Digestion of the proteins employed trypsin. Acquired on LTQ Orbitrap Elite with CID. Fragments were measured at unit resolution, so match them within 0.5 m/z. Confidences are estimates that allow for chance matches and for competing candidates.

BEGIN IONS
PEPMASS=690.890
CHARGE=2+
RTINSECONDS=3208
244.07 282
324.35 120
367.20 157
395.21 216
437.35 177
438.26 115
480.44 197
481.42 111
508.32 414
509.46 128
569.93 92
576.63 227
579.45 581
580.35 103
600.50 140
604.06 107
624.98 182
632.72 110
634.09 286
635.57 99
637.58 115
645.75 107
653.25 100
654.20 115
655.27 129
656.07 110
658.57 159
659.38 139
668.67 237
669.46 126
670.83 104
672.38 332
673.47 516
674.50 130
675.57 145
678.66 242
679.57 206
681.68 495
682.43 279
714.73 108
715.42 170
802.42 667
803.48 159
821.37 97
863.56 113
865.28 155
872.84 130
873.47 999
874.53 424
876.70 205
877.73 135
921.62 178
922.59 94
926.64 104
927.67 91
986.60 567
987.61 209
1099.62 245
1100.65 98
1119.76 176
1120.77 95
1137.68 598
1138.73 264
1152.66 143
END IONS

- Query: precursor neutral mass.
  Subtract 1.00728 from the m/z and multiply the result by 2: 1379.765 Da.

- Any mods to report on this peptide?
  No modification to report.

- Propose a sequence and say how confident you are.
  APILLASDNEIPK, 99%

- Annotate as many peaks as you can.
  - y(2), 244.07
- y(5), 600.50
- y(6), 715.42
- y(7), 802.42
- y(8), 873.47
- y(8)^2+, 437.35
- y(9), 986.60
- y(10), 1099.62
- b(4), 395.21
- b(5), 508.32
- b(6), 579.45
- b(11), 1137.68
- a(4), 367.20
- a(5), 480.44
- prec-H2O^2+, 681.68
- b(5) iso1, 509.46
- b(6) iso1, 580.35
- y(7) iso1, 803.48
- y(8) iso1, 874.53
- y(9) iso1, 987.61
- y(10) iso1, 1100.65
- b(11) iso1, 1138.73

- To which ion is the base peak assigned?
  m/z 873.47 is identified as y(8), representing the last 8 residues (ASDNEIPK), charge 1+.

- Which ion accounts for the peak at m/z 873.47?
  The annotation at m/z 873.47 is y(8), which stands for the last 8 residues (ASDNEIPK), charge 1+.

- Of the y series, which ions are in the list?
  y2, y5, y6, y7, y8, y9 and y10.